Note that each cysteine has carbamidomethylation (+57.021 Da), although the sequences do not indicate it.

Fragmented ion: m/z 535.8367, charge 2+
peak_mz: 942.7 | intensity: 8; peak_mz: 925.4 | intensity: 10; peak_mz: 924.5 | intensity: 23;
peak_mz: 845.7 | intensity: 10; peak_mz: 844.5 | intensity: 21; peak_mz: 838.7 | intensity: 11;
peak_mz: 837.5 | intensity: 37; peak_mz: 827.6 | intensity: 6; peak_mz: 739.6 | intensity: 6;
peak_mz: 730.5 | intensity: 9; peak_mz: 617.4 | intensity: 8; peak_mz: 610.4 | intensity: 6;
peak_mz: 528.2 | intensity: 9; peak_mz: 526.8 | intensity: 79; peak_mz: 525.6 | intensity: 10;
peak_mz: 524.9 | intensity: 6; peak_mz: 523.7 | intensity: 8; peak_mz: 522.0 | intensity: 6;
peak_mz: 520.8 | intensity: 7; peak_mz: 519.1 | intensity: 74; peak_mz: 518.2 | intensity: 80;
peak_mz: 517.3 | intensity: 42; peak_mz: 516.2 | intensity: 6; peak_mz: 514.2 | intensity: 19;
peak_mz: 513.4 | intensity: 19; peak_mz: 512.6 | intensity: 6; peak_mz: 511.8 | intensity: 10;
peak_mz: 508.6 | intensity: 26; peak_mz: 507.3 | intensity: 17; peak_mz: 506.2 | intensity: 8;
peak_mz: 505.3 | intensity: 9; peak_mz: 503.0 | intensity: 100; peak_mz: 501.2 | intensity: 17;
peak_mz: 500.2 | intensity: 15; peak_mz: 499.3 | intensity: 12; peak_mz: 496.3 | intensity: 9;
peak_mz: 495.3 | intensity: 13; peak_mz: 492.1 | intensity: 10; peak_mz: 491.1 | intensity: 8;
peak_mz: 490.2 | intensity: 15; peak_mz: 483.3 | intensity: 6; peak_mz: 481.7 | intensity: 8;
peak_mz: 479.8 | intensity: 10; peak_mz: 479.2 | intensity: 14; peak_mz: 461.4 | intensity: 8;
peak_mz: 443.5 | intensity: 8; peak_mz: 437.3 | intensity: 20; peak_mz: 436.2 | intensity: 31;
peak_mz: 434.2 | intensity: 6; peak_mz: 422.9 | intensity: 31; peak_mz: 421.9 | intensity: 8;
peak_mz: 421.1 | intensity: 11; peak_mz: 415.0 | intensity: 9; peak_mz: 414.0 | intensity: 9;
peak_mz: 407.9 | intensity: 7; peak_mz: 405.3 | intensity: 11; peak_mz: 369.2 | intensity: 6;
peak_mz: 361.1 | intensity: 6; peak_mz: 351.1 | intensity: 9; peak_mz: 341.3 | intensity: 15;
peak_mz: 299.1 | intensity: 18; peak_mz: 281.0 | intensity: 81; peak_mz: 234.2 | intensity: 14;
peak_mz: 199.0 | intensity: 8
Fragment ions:
  234.2 y2
  461.4 y4
  617.4 y5
  730.5 y6
  844.5 y7
  422.9 y7^2
  341.3 b3
  610.4 b5
  837.5 b7
  924.5 b8
  827.6 y7-NH3
  436.2 b4-H2O
  526.8 prec-H2O^2
  838.7 b7 M+1
  845.7 y7 M+1
  925.4 b8 M+1
Match: LLNLRQVSK (prob. 99%)
Modifications: none | Formula: C47H87N15O13 | Calculated monoisotopic mass: 1069.6608 Da | Precursor mass error: -1.8 ppm | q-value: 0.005 | Source protein: PDZ domain-containing protein 8 (Pdzd8, B9EJ80) | Residues: 938-946 | Protein's organism: Mus musculus | Observed mass: 1069.659 Da | Order taken from the database: Q6-V7

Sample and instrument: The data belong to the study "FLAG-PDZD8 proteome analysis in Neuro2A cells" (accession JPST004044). The sample was prepared from Mus musculus. Recorded for this sample: strain: Neuro2A; material: cells; extract: FLAG immunoprecipitate. The peptides come from proteins digested with trypsin. The measurements were made on LTQ Orbitrap. Fragment masses are of low resolution, good to about 0.5 m/z.